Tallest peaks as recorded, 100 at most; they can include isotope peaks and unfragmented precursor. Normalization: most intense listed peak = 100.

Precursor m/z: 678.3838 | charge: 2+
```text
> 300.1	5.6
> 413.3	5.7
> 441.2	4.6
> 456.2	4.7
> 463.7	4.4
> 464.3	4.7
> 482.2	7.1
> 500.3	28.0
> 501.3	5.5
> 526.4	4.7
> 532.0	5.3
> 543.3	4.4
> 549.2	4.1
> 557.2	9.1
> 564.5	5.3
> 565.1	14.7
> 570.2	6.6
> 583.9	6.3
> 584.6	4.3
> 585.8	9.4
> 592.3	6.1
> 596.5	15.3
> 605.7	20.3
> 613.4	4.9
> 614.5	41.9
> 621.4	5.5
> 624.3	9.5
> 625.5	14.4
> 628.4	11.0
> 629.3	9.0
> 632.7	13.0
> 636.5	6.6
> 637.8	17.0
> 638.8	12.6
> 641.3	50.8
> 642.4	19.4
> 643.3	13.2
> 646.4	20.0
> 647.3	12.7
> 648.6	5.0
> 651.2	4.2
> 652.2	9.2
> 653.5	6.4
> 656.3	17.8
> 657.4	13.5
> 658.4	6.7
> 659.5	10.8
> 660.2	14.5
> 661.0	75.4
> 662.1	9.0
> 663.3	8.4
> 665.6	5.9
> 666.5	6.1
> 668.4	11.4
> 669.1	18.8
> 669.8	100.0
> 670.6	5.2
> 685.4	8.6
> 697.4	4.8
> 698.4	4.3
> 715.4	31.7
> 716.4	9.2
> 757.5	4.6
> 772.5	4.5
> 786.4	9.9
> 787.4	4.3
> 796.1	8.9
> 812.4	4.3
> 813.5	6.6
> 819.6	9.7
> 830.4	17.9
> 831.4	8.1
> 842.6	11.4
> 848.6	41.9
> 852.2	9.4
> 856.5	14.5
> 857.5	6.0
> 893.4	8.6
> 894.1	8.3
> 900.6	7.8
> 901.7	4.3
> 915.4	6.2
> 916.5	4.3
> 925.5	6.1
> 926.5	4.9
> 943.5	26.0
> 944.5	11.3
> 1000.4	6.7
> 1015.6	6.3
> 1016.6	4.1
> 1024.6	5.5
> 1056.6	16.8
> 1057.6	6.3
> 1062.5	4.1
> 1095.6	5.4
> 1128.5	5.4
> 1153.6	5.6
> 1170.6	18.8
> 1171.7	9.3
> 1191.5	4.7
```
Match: [+57.0215]-KNILDSKPAANK (60%); alternatively K[+57.0215]NILDSKPAANK (25%)
These differ only in where the modification sits.
From protein: Coronin-1C (Coro1c, Q9WUM4)
Protein positions: 407-418
Organism: Mus musculus
Observed mass: 1354.753 Da
Identified fragments, assuming the first: {"300.1": "b2", "413.3": "b3", "482.2": "y5-H2O", "500.3": "y5", "501.3": "y5 M+1", "526.4": "b4", "613.4": "a5", "624.3": "b5-NH3", "628.4": "y6", "641.3": "b5", "642.4": "b5 M+1", "669.8": "prec-H2O²⁺", "697.4": "y7-H2O", "715.4": "y7", "716.4": "y7 M+1", "812.4": "y8-H2O", "813.5": "y8-NH3", "830.4": "y8", "831.4": "y8 M+1", "856.5": "b7", "857.5": "b7 M+1", "943.5": "y9", "944.5": "y9 M+1", "1024.6": "b9", "1056.6": "y10", "1057.6": "y10 M+1", "1095.6": "b10", "1153.6": "y11-NH3", "1170.6": "y11", "1171.7": "y11 M+1"}

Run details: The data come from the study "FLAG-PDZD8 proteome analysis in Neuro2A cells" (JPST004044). Material from Mus musculus was analysed. FLAG immunopurification from whole cell extracts, SDS-PAGE with silver staining, shotgun LC-MS/MS on an LTQ Orbitrap. Recorded for this sample: strain: Neuro2A; material: cells; extract: FLAG immunoprecipitate. The digesting enzyme was trypsin. What were the spectra measured on? LTQ Orbitrap. The fragment scans are low resolution (about ±0.5 m/z).